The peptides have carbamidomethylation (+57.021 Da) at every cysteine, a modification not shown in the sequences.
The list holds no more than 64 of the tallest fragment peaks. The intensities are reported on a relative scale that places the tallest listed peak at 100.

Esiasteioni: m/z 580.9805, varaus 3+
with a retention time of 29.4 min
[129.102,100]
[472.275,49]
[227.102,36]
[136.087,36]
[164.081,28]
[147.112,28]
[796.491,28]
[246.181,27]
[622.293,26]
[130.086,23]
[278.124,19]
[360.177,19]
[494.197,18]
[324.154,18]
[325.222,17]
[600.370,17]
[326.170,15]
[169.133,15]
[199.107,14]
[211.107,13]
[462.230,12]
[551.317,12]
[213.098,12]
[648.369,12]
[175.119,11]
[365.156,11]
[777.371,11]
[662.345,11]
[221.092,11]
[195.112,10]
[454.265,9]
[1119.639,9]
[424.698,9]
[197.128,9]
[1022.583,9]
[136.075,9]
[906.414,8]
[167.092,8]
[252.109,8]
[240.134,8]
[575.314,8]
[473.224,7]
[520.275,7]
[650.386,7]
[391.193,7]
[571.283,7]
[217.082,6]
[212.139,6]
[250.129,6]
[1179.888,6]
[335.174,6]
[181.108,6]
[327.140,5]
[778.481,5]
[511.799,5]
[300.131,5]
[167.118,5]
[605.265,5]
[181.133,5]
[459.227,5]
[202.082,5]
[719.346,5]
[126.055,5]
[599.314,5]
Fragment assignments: 129.102: y1-H2O, 472.275: y4, 227.102: int PE, 136.087: a1, 164.081: b1, 147.112: y1, 796.491: y7, 246.181: y2, 622.293: b5, 130.086: y1-NH3, 278.124: b2, 360.177: b6 2+, 494.197: b4, 324.154: int PPE, 325.222: int PVK, 600.370: y5, 326.170: int EPV, 169.133: int PV-CO, 199.107: int PE-CO, 551.317: y10-H2O 2+, 648.369: int PPEPVK, 365.156: b3, 195.112: int PP, 454.265: y4-H2O, 1119.639: y10, 197.128: int PV, 1022.583: y9, 473.224: b8 2+, 520.275: int PPEPV, 650.386: int PVKPEV, 571.283: b10 2+, 217.082: int SE, 250.129: a2, 778.481: y7-H2O, 511.799: y9 2+, 167.118: int PP-CO, 605.265: b5-NH3, 202.082: int NS, 719.346: b6
Match: (+26)-HNSEKPPEPVKPEVK (good, 85%)
Calculated monoisotopic mass: 1739.9206 Da
Intensity explained: 77%
Backbone bonds with an ion: 11 of 14
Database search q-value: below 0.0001
Source protein: Cysteine and histidine-rich domain-containing protein 1 (CHORDC1, Q9UHD1)
Position in protein: 64-78
Taxon: Homo sapiens
Precursor neutral mass: 1739.920 Da
Residues whose order the peaks leave open: P7-E8, P9-V10, P12-E13

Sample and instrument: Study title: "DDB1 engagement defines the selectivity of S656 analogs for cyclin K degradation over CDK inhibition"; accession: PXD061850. The sample was prepared from Homo sapiens. Experimental condition: strain: OCI-AML5; material: cells. Peptides were generated by digestion with trypsin. Peptides were fragmented with HCD and the spectra were recorded on Q Exactive HF.